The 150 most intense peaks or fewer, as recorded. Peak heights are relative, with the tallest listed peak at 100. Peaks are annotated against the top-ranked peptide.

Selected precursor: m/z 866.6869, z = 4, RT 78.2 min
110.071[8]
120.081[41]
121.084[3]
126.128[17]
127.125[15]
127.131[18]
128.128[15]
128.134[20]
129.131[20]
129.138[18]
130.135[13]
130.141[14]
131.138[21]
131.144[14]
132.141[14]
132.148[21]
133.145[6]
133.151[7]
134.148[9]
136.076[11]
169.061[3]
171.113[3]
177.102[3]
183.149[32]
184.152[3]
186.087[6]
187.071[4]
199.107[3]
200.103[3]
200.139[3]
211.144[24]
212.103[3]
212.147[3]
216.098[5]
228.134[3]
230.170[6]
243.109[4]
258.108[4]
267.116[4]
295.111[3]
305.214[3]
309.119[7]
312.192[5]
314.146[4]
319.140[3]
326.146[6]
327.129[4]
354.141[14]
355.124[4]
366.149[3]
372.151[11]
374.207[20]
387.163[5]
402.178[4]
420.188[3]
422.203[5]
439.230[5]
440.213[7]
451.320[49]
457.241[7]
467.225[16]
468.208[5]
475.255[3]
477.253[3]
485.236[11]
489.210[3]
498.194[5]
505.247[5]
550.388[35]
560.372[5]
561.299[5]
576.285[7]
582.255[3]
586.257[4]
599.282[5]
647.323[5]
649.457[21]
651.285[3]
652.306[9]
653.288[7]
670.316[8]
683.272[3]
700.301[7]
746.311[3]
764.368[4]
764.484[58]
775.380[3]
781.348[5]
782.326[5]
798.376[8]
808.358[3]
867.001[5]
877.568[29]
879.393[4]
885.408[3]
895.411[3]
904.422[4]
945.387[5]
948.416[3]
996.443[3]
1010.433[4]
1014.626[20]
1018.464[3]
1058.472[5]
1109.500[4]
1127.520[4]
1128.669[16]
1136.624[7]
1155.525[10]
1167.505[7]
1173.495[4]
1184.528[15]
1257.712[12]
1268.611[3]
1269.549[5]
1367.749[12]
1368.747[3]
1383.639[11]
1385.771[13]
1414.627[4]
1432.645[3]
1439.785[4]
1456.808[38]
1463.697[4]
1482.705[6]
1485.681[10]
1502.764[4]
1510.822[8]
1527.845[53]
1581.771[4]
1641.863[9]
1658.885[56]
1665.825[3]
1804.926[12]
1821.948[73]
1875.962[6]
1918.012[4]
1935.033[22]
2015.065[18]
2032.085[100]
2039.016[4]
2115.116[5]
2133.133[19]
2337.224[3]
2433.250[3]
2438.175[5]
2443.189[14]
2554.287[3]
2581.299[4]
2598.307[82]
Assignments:
y1+	451.320
y2+	550.388
y3+	649.457
y4+	764.484
y5+	877.568
y6+	1014.626
y7+	1128.669
y8+	1257.712
y9+	1385.771
y10+	1456.808
y11+	1527.845
y12+	1658.885
y13+	1821.948
y14+	1935.033
y15+	2032.085
y16+	2133.133
y18+	2337.224
b2+	187.071
b3+	258.108
b4+	372.151
b5+	485.236
b6+	599.282
b7+	670.316
b8+	798.376
b9+	885.408
b12+	1184.528
b14+	1432.645
y9-H2O+	1367.749
y10-NH3+	1439.785
y11-NH3+	1510.822
y12-NH3+	1641.863
y13-NH3+	1804.926
y14-NH3+	1918.012
y15-NH3+	2015.065
y16-H2O+	2115.116
y19-H2O+	2433.250
b2-H2O+	169.061
b4-H2O+	354.141
b4-NH3+	355.124
b5-H2O+	467.225
b5-NH3+	468.208
b6-NH3+	582.255
b7-H2O+	652.306
b7-NH3+	653.288
b8-NH3+	781.348
b10-NH3+	996.443
b11-H2O+	1109.500
b12-NH3+	1167.505
b14-H2O+	1414.627
a5+	457.241
TP-CO internal	171.113
PL-CO internal	183.149
AN internal	186.087
TP internal	199.107
AQ internal	200.103
NI-CO internal	200.139
PL internal	211.144
QS internal	216.098
NI internal	228.134
QN internal	243.109
YM-CO internal	267.116
YM internal	295.111
TPL internal	312.192
NAQ internal	314.146
NGF internal	319.140
YMA internal	366.149
PLY internal	374.207
SQNG internal	387.163
MAAQ internal	402.178
NGFT internal	420.188
TPLY internal	475.255
PLYM internal	505.247
PLYMA internal	576.285
PLYMAA internal	647.323
imm. H	110.071
imm. F	120.081
imm. Y	136.076
intact tag	305.214
tag reporter	126.128
tag reporter	127.125
tag reporter	127.131
tag reporter	128.128
tag reporter	128.134
tag reporter	129.131
tag reporter	129.138
tag reporter	130.135
tag reporter	130.141
tag reporter	131.138
tag reporter	131.144
tag reporter	132.141
tag reporter	132.148
tag reporter	133.145
tag reporter	133.151
tag reporter	134.148
imm. F isotope	121.084
PL-CO internal isotope	184.152
PL internal isotope	212.147
y9-H2O+ isotope	1368.747
First choice: EGANINAQSQNGFTPLYMAAQENHIDVVK[TMTpro] (confidence 0.99)
Theoretical neutral mass: 3462.7163 Da
Mass error: +0.6 ppm
Matched intensity: 80%
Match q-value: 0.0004
Residues the ladder does not order: E1-G2, Q10-N11

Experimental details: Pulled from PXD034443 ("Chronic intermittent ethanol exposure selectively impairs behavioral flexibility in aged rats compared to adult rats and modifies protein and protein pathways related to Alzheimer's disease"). The origin of the sample is Rattus norvegicus. Recorded for this sample: material: hippocampus; time: young adult (8 weeks old at start); tmt mix: ethanol gavage and water gavage rats; fraction: 18. For digestion, trypsin was used. Which instrument? Q Exactive HF.